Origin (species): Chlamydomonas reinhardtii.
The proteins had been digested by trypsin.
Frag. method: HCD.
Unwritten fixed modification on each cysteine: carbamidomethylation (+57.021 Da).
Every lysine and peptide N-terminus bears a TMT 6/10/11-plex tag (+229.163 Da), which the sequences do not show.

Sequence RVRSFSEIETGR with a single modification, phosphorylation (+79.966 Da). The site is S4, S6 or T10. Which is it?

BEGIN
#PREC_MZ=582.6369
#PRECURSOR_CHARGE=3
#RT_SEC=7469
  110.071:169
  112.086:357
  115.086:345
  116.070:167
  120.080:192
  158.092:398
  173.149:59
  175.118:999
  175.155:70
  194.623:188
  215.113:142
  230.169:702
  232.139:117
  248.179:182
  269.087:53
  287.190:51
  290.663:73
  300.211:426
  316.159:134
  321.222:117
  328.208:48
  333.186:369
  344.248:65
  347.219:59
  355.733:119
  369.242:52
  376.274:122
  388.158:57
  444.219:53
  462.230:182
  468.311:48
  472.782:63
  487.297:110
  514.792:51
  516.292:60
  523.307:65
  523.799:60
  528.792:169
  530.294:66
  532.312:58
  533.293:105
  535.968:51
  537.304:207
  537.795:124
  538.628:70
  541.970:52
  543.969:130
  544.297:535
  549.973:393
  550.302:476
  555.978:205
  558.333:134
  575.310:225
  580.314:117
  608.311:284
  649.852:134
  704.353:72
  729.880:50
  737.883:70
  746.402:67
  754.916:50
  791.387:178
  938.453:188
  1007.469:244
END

The ions y7 at 791.387 and y8 at 938.453 fit S4 and not S6. With the modification on S4 there is a fit to y3 at 333.186, y5 at 575.310 and y8 at 938.453; with it on T10 there is not. The site is S4, and the peptide is written RVRS[+79.9663]FSEIETGR.

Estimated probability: 99%
Peak assignments:
175.12	y1
232.14	y2
333.19	y3
462.23	y4
575.31	y5
704.35	y6
791.39	y7
938.45	y8
321.22	b3++
158.09	y1-NH3
215.11	y2-NH3
316.16	y3-NH3
444.22	y4-H2O
1007.47	y9-H3PO4
468.31	b2-NH3
355.73	b4-H3PO4++
472.78	b6-H3PO4++
537.30	b7-H3PO4++
549.97	precursor-H3PO4+++
112.09	Imm-R-NH3
120.08	Imm-F
230.17	cleaved tag
550.30	precursor-H3PO4+++ 13C